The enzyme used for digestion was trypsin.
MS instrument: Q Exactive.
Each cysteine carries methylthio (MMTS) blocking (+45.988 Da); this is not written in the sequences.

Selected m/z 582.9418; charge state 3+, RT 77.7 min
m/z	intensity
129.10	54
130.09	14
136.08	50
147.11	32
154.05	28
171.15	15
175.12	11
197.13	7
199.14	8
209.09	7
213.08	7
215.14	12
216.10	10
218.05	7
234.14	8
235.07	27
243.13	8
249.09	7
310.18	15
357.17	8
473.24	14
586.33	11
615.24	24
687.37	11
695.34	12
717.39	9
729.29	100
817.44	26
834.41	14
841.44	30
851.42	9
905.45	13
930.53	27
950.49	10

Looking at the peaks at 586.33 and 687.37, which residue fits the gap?
The step is 101.04; threonine (T) has residue mass 101.05 and matches it.

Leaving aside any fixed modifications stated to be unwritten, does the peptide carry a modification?
Yes (oxidation on M9).

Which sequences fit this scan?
{"NRDDNNLAM[+15.9949]TIYYK": "very high"}

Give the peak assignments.
147.11 is y1 +K, 310.18 is y2 +Y, 473.24 is y3 +Y, 586.33 is y4 +I, 687.37 is y5 +T, 834.41 is y6 +M[+15.9949], 905.45 is y7 +A, 615.24 is b5, 729.29 is b6 +N, 129.10 is y1-H2O, 130.09 is y1-NH3, 841.44 is y7-CH4SO, 197.13 is int. TI-H2O, 215.14 is int. TI, 249.09 is int. M[+15.9949]T, 136.08 is imm. Y

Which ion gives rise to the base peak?
m/z 729.29 is identified as b6, representing the first 6 residues (NRDDNN), charge 1+.

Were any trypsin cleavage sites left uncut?
Yes: after R2 (1 in all).